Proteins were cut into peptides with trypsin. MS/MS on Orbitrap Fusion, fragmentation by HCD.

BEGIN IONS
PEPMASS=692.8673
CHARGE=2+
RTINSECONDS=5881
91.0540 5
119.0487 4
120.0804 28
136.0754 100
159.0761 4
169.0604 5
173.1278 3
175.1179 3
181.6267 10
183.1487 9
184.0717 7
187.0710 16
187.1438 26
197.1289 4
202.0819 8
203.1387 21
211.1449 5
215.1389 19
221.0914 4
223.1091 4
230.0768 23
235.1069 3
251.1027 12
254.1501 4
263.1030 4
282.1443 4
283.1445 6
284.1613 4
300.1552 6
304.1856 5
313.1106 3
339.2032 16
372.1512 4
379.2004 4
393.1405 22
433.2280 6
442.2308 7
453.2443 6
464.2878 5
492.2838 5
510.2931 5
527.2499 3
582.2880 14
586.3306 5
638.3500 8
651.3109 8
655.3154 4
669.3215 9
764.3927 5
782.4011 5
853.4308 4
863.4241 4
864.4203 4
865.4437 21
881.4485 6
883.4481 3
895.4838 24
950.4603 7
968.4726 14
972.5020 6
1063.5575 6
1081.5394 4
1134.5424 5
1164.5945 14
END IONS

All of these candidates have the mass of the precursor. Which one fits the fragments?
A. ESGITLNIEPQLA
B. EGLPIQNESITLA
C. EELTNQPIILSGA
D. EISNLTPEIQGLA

The answer is B.

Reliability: confident, 99%
Peak assignments: {"y2": 203.1387, "y3": 304.1856, "b2": 187.0710, "b3": 300.1552, "b5": 510.2931, "b6": 638.3500, "b8": 881.4485, "b9": 968.4726, "b10": 1081.5394, "b2-H2O": 169.0604, "b3-H2O": 282.1443, "b4-H2O": 379.2004, "b5-H2O": 492.2838, "b8-H2O": 863.4241, "b8-NH3": 864.4203, "b9-H2O": 950.4603, "b11-H2O": 1164.5945, "a2": 159.0761, "internal PIQ": 339.2032, "internal QNE": 372.1512, "internal PIQN": 453.2443, "internal PIQNE": 582.2880, "internal PIQNES": 669.3215}